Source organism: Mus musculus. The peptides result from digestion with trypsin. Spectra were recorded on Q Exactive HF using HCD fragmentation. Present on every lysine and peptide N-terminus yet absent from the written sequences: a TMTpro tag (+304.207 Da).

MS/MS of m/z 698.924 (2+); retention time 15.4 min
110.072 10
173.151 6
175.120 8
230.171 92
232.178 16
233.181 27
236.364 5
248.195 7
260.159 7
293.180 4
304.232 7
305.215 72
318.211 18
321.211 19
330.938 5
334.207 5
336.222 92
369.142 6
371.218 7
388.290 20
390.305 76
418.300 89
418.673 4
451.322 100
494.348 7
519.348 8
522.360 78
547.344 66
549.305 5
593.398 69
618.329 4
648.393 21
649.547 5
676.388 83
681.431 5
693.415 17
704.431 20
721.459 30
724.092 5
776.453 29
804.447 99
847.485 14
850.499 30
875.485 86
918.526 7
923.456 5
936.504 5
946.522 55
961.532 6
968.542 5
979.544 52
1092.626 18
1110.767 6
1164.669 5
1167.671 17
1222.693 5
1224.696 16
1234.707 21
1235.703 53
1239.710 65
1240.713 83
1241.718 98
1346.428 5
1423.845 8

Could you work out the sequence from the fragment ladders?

Precursor m/z 698.924 at 2+ works out to 1395.833 Da neutral mass.

Starting from water plus a proton (19.018), the y series reads from the C-terminus:
y1 451.322: +432.304 = K(+304.21)
y2 522.360: +71.038 = A
y3 593.398: +71.038 = A
y4 721.459: +128.061 = Q
y5 850.499: +129.040 = E
y6 979.544: +129.045 = E
The last y ion falls 417.30 short of MH+, which corresponds to L/I with the terminal +304.21

From the N-terminus, the b series, with one proton (1.007) as its origin:
b1 418.300: +417.293 = L/I with the terminal +304.21
b2 547.344: +129.044 = E
b3 676.388: +129.044 = E
b4 804.447: +128.059 = Q
b5 875.485: +71.038 = A
b6 946.522: +71.037 = A
From the final b ion to the whole peptide (MH+ minus water): 432.31 = K(+304.21)

Match: IEEQAAK, calculated mass 1395.822 Da. Caveat: nothing in these steps tells L from I.

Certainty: confident, 99%
Interpreted peaks: 305.215: intact tag; 390.305: a1; 418.300: b1; 451.322: y1; 519.348: a2; 522.360: y2; 547.344: b2; 593.398: y3; 648.393: a3; 676.388: b3; 704.431: y4-NH3; 721.459: y4; 776.453: a4; 804.447: b4; 847.485: a5; 850.499: y5; 875.485: b5; 918.526: a6; 946.522: b6; 961.532: y6-H2O; 979.544: y6